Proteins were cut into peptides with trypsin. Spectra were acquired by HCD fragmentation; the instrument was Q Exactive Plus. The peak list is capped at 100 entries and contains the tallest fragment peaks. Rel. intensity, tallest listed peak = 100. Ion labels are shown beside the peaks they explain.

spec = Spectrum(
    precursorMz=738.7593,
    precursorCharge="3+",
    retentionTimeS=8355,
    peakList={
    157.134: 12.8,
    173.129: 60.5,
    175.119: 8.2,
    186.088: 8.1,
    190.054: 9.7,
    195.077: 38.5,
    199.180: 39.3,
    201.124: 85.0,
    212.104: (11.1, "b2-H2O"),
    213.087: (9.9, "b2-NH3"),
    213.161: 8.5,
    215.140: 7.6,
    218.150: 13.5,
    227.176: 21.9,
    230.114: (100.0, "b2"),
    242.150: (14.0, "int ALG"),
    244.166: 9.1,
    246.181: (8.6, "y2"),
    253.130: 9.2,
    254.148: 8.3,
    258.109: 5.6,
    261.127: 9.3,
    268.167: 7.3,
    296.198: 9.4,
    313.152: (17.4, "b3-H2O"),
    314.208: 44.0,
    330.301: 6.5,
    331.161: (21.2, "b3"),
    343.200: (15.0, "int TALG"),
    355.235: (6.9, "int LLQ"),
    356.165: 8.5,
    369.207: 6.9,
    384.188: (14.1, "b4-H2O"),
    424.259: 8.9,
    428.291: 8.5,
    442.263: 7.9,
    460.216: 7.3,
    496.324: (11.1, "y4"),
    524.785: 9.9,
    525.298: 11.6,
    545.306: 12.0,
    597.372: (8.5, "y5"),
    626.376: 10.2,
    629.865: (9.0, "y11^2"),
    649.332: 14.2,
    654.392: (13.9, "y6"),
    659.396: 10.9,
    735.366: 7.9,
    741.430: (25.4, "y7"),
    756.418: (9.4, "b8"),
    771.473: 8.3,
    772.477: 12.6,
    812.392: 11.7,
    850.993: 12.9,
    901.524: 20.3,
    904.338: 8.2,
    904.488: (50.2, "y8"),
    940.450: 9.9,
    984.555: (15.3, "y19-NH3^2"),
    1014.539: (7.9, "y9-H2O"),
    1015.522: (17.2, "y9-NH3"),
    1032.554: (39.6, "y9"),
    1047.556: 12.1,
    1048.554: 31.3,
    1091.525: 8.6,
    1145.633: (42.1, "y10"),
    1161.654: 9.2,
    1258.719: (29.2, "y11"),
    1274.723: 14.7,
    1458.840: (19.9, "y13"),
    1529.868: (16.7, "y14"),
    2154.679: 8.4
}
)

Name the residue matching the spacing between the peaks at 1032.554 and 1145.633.
Peak-to-peak difference 113.079; matches leucine or isoleucine (L/I), residue mass 113.084.

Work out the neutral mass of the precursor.
A neutral mass of 2213.256 Da follows from (m/z − 1.00728) × 3.

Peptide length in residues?
Number of residues: 21.

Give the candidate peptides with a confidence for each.
TQTALGIASLLLQYSGTHLVK
Estimated confidence: near certain, 99%
Likely interfering peptide: TVLIM[Oxidation]ELINNVAK [z=2] - b2 201.124, y2 218.150, b3 314.208, y5 545.306, y7 771.473, y9 1047.556